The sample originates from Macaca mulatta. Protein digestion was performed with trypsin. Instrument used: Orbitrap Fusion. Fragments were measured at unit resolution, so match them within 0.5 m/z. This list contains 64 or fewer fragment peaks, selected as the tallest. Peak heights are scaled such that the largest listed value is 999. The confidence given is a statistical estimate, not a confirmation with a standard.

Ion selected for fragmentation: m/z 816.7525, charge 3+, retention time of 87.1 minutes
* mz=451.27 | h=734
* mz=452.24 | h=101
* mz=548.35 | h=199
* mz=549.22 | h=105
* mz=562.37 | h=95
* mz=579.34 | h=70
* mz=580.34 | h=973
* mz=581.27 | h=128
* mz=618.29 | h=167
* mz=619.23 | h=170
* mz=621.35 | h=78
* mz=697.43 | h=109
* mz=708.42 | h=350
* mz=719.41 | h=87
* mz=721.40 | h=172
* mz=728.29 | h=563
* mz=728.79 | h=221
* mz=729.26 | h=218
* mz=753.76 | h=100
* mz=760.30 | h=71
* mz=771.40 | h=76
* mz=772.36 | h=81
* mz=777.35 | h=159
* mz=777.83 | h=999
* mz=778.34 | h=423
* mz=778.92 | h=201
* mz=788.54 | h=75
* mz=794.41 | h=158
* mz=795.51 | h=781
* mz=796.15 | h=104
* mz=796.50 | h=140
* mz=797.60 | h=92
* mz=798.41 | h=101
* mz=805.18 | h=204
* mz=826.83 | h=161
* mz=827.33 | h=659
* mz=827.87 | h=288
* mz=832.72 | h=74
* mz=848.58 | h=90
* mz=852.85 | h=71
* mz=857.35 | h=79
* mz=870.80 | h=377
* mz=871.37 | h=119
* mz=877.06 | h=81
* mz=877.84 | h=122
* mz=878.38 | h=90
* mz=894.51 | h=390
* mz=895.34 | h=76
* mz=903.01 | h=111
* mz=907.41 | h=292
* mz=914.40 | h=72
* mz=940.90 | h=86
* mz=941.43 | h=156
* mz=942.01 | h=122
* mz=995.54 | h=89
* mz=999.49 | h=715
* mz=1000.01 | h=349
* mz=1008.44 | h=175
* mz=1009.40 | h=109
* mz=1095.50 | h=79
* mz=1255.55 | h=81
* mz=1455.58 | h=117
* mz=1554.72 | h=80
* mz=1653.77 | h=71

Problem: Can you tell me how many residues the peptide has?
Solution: Its length is 16 residues.

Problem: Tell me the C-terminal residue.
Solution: K, lysine.

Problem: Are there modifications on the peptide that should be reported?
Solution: Yes; a TMTpro tag on the N-terminus, carbamidomethylation on C8 and a TMTpro tag on K16.

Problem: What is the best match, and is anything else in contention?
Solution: [+304.2071]-MGVEWTSC[+57.0215]AEVVSQEK[+304.2071]
Confidence: firm

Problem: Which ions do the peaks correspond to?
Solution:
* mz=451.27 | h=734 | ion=y1
* mz=452.24 | h=101 | ion=y1 13C
* mz=548.35 | h=199 | ion=b7(2+)
* mz=549.22 | h=105 | ion=?
* mz=562.37 | h=95 | ion=y2-H2O
* mz=579.34 | h=70 | ion=?
* mz=580.34 | h=973 | ion=y2
* mz=581.27 | h=128 | ion=y2 13C
* mz=618.29 | h=167 | ion=?
* mz=619.23 | h=170 | ion=b8-H2O(2+)
* mz=621.35 | h=78 | ion=?
* mz=697.43 | h=109 | ion=?
* mz=708.42 | h=350 | ion=y3
* mz=719.41 | h=87 | ion=b10-H2O(2+)
* mz=721.40 | h=172 | ion=b4
* mz=728.29 | h=563 | ion=b10(2+)
* mz=728.79 | h=221 | ion=?
* mz=729.26 | h=218 | ion=?
* mz=753.76 | h=100 | ion=?
* mz=760.30 | h=71 | ion=?
* mz=771.40 | h=76 | ion=y11(2+)
* mz=772.36 | h=81 | ion=?
* mz=777.35 | h=159 | ion=?
* mz=777.83 | h=999 | ion=b11(2+)
* mz=778.34 | h=423 | ion=?
* mz=778.92 | h=201 | ion=?
* mz=788.54 | h=75 | ion=?
* mz=794.41 | h=158 | ion=?
* mz=795.51 | h=781 | ion=y4
* mz=796.15 | h=104 | ion=?
* mz=796.50 | h=140 | ion=?
* mz=797.60 | h=92 | ion=?
* mz=798.41 | h=101 | ion=?
* mz=805.18 | h=204 | ion=?
* mz=826.83 | h=161 | ion=?
* mz=827.33 | h=659 | ion=b12(2+)
* mz=827.87 | h=288 | ion=?
* mz=832.72 | h=74 | ion=?
* mz=848.58 | h=90 | ion=?
* mz=852.85 | h=71 | ion=?
* mz=857.35 | h=79 | ion=?
* mz=870.80 | h=377 | ion=b13(2+)
* mz=871.37 | h=119 | ion=?
* mz=877.06 | h=81 | ion=?
* mz=877.84 | h=122 | ion=?
* mz=878.38 | h=90 | ion=?
* mz=894.51 | h=390 | ion=y5
* mz=895.34 | h=76 | ion=y5 13C
* mz=903.01 | h=111 | ion=?
* mz=907.41 | h=292 | ion=b5
* mz=914.40 | h=72 | ion=?
* mz=940.90 | h=86 | ion=?
* mz=941.43 | h=156 | ion=?
* mz=942.01 | h=122 | ion=?
* mz=995.54 | h=89 | ion=?
* mz=999.49 | h=715 | ion=b15(2+)
* mz=1000.01 | h=349 | ion=?
* mz=1008.44 | h=175 | ion=b6
* mz=1009.40 | h=109 | ion=b6 13C
* mz=1095.50 | h=79 | ion=b7
* mz=1255.55 | h=81 | ion=b8
* mz=1455.58 | h=117 | ion=b10
* mz=1554.72 | h=80 | ion=b11
* mz=1653.77 | h=71 | ion=b12